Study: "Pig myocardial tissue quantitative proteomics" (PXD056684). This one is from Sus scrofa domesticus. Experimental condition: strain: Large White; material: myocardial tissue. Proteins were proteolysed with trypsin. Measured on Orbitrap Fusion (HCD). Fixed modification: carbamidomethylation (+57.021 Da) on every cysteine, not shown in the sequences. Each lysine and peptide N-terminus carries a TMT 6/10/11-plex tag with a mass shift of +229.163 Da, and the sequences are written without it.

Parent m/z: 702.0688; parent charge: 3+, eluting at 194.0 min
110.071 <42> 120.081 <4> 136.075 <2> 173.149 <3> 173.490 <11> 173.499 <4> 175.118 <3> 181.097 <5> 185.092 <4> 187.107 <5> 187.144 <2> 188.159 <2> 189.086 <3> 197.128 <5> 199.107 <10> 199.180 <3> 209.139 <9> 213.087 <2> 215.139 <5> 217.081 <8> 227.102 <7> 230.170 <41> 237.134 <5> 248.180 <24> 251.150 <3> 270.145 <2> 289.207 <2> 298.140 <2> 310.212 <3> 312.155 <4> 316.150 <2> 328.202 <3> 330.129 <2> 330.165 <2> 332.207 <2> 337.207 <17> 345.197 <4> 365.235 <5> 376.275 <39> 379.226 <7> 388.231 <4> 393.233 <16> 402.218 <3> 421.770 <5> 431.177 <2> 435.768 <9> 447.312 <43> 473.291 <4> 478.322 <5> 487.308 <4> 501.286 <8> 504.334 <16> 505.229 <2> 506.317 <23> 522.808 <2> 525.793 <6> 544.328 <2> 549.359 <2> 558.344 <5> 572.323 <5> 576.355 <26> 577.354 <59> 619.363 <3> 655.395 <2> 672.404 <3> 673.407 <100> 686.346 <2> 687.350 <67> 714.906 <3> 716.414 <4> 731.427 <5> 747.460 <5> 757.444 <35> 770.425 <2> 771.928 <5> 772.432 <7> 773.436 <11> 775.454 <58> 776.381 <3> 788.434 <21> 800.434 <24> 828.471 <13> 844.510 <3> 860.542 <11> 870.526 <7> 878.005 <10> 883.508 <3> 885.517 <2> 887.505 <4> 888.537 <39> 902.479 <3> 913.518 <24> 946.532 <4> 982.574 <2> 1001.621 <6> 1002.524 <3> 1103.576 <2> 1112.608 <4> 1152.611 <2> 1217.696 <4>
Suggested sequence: YIAPTILTDVDPEAK
Est. probability: 99%
Modifications: only the fixed ones
Molecular formula: C91[13C]8H160N18[15N]2O29
Calculated mass: 2103.1869 Da
Error: -1.1 ppm
Explained intensity: 61%
Cleavages seen: 13 of 14
Peak annotations: imm. Y 136.075, internal PT-H2O 181.097, internal DP-CO 185.092, internal TI-CO 187.144, internal TD-CO 189.086, internal TI-H2O 197.128, internal PT 199.107, internal DP 213.087, internal TI 215.139, internal TD 217.081, internal PE 227.102, intact tag 230.170, internal APT 270.145, internal PEA 298.140, internal VDP 312.155, internal TDV 316.150, y4-H2O++ 328.202, internal DVD 330.129, internal LTD 330.165, y4++ 337.207, a1 365.235, y1 376.275, b1 393.233, internal TDVD 431.177, y2 447.312, a2 478.322, b2 506.317, a3 549.359, y3-H2O 558.344, y3 576.355, b3 577.354, y4-H2O 655.395, y4 673.407, a5 747.460, b5-H2O 757.444, y5-H2O 770.425, b5 775.454, y5 788.434, a6 860.542, b6-H2O 870.526, y6 887.505, b6 888.537, b7 1001.621, y7 1002.524, y8 1103.576, b9 1217.696